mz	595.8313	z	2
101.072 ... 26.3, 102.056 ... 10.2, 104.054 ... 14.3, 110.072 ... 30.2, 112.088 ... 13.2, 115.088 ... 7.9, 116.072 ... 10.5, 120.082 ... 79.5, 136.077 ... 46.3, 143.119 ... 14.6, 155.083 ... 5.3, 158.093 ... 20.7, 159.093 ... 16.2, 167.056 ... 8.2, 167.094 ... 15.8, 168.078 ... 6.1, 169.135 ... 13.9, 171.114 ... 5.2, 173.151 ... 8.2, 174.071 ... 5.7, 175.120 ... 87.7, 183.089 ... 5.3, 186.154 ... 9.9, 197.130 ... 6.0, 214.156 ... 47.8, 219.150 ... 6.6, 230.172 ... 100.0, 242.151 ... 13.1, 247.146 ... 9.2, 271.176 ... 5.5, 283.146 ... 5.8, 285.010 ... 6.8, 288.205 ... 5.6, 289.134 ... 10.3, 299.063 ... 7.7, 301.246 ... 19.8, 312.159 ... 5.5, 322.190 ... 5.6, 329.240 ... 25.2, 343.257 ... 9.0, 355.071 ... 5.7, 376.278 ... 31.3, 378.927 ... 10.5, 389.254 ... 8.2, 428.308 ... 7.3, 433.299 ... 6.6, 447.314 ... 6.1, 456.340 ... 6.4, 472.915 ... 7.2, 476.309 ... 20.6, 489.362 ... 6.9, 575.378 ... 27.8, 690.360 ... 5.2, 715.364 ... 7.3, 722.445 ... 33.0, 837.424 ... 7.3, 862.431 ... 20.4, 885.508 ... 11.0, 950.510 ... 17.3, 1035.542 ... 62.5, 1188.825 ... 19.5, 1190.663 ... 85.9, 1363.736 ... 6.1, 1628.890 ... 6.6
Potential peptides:
1. [TMT6plex]-VFVFYMR [99%]
Calculated mass: 1189.6521 Da
Precursor error: -3.4 ppm
Share of listed intensity explained: 53%
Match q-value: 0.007
Order not fixed by the main ion series: none
Peak annotations:
- y1, 175.120
- y5, 715.364
- y6, 862.431
- b1, 329.240
- b2, 476.309
- b3, 575.378
- b4, 722.445
- b5, 885.508
- y1-NH3, 158.093
- y2-NH3, 289.134
- a1, 301.246
- precursor, 1190.663
- Imm-M, 104.054
- Imm-R-NH3, 112.088
- Imm-F, 120.082
- Imm-Y, 136.077
- intact tag, 230.172

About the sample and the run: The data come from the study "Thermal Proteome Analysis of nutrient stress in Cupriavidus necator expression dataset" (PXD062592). The sample was prepared from Cupriavidus necator H16. Conditions of this sample: strain: H16; material: cells. The protein sample was treated with trypsin for digestion. The peptides were measured on Q Exactive. Peaks come from MaxQuant's processed lists, in which most multiply charged fragments are given as 1+.